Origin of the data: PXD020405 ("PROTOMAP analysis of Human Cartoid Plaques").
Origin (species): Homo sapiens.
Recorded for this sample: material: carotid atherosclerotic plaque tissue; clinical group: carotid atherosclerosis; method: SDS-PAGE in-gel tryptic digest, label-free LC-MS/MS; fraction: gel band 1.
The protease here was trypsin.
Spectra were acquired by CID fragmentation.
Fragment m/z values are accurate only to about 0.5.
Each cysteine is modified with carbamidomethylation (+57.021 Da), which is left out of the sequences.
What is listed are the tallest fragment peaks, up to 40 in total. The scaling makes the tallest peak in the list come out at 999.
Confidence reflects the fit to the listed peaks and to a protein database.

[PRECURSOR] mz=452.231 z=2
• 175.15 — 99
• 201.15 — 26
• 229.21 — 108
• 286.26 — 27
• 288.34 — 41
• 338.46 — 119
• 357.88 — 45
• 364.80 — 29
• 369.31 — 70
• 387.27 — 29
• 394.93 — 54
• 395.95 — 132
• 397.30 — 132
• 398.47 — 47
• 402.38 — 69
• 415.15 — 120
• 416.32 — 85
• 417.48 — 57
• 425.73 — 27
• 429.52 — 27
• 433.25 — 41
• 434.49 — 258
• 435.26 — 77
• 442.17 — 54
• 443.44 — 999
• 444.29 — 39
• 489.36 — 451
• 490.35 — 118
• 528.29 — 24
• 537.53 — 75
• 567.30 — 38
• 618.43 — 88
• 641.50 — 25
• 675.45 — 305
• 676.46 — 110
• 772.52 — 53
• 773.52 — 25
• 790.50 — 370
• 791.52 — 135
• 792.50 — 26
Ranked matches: {"LN(+0.98)GESNLR": 0.99}
Elemental formula: C36H62N12O15; Calculated mass: 902.4458 Da; Bond coverage: 7 of 7; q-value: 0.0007; Protein match: Apolipoprotein B-100 (APOB, P04114); Precursor neutral mass: 902.447 Da
Fragment annotation: 175.15 y(1); 201.15 a(2); 229.21 b(2); 286.26 b(3); 288.34 y(2); 338.46 y(6)(2+); 395.95 y(7)(2+); 397.30 b(4)-18; 398.47 b(4)-18 M+1; 402.38 y(3); 415.15 b(4); 443.44 p-18(2+); 489.36 y(4); 490.35 y(4) M+1; 618.43 y(5); 675.45 y(6); 676.46 y(6) M+1; 772.52 y(7)-18; 790.50 y(7); 791.52 y(7) M+1